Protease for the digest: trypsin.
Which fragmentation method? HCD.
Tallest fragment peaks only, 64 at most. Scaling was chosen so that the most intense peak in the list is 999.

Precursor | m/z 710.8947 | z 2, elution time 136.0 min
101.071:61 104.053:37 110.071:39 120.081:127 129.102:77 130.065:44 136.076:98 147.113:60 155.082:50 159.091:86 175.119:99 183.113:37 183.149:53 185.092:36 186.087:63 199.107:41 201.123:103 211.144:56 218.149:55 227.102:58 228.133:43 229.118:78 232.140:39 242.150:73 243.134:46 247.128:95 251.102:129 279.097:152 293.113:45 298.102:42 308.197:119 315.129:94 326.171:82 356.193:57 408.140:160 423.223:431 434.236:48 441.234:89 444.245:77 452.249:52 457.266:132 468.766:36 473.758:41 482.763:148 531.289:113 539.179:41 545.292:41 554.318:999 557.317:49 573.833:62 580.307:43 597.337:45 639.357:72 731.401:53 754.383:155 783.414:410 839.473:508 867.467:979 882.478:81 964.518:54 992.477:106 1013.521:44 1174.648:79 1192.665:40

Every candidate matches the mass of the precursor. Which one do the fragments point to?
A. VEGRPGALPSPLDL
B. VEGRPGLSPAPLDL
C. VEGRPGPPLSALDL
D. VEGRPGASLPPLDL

Candidate D.

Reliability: 0.99
Labelled peaks:
155.082 int(PG)
183.149 int(LP-CO)
201.123 a2
211.144 int(LP)
229.118 b2
247.128 y2
308.197 int(LPP)
326.171 int(PLD)
423.223 int(PPLD)
434.236 b9 2+
457.266 y4
473.758 b10-H2O 2+
482.763 b10 2+
531.289 b11 2+
554.318 y5
754.383 b8
839.473 a9
867.467 b9
964.518 b10
1174.648 b12
1192.665 y12